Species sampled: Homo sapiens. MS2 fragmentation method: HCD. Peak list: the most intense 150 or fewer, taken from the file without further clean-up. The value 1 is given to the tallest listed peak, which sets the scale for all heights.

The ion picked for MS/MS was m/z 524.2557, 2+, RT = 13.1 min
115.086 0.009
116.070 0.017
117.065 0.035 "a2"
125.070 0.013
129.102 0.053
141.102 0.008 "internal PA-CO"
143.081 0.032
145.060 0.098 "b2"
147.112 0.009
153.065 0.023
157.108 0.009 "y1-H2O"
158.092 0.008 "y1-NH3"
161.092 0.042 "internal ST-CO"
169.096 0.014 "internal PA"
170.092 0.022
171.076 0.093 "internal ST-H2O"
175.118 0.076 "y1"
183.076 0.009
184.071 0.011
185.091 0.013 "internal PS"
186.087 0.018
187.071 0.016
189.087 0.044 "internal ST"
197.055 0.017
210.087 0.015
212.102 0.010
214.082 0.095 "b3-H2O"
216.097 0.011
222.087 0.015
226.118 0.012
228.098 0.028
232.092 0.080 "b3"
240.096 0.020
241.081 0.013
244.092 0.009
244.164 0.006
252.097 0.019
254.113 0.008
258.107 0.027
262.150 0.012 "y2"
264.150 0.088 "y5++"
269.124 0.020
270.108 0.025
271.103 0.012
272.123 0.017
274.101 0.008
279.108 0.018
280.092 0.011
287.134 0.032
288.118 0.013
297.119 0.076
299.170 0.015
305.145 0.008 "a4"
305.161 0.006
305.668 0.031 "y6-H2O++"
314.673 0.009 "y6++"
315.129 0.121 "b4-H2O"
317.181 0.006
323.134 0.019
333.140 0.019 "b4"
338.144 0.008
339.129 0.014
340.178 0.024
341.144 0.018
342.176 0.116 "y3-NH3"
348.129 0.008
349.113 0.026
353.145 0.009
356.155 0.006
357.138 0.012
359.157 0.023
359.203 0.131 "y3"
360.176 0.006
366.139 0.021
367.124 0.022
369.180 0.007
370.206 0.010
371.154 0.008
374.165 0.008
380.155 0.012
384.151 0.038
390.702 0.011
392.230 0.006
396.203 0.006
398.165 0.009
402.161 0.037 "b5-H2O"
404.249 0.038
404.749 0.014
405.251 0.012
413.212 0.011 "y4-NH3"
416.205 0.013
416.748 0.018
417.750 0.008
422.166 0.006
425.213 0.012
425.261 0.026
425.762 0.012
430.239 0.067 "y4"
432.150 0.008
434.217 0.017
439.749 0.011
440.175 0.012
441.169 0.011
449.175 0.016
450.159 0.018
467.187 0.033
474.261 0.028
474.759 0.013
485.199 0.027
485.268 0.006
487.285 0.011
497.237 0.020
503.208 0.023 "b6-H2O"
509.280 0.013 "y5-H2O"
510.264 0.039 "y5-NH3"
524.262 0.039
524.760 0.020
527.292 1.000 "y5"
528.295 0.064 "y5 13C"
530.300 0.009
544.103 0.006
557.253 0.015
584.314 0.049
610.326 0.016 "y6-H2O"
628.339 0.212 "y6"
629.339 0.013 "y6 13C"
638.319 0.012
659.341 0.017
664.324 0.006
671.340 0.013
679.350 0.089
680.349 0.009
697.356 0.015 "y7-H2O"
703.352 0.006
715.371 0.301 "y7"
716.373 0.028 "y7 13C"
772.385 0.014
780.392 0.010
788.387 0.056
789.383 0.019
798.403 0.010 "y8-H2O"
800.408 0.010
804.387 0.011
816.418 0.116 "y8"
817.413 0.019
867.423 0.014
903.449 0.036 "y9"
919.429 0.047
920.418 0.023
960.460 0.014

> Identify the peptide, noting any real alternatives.
SGSTSTPAPSR (0.99)

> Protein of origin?
ATP-citrate synthase (ACLY, P53396), residues 442 to 452.